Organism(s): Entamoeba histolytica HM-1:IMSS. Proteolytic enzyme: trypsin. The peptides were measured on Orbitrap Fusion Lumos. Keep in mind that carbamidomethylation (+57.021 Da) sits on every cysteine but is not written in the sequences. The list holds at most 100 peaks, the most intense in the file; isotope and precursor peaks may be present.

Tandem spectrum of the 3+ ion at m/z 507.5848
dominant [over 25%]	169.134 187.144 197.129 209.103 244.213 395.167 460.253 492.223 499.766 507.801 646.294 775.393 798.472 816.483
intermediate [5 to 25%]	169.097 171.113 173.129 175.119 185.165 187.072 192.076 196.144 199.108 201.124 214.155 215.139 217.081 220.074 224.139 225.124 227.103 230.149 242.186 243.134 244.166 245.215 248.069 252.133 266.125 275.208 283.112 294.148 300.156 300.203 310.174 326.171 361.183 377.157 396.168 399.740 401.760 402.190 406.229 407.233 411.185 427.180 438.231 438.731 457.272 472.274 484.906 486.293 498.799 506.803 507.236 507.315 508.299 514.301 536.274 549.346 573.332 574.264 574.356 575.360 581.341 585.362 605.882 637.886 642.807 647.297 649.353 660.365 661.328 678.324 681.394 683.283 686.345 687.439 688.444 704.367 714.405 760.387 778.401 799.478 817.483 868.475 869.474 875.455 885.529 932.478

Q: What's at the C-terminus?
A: Lysine [K].

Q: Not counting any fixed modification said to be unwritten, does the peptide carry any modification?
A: Yes. Mods: oxidation on M13.

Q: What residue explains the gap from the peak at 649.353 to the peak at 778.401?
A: Peak-to-peak difference 129.048; matches glutamate (E), residue mass 129.043.

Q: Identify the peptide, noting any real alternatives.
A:
  AHGEPPGPELELM(ox)K (high)

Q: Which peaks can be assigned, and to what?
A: 294.15 (y2) | 407.23 (y3) | 536.27 (y4) | 649.35 (y5) | 778.40 (y6) | 875.46 (y7) | 438.23 (y7^2) | 932.48 (y8) | 209.10 (b2) | 266.13 (b3) | 395.17 (b4) | 492.22 (b5) | 646.29 (b7) | 230.15 (y2-CH4SO) | 472.27 (y4-CH4SO) | 585.36 (y5-CH4SO) | 714.41 (y6-CH4SO) | 760.39 (y6-H2O) | 406.23 (y7-CH4SO^2) | 868.48 (y8-CH4SO) | 377.16 (b4-H2O) | 396.17 (b4 isotope) | 438.73 (y7^2 isotope) | 647.30 (b7 isotope) | 869.47 (y8-CH4SO isotope)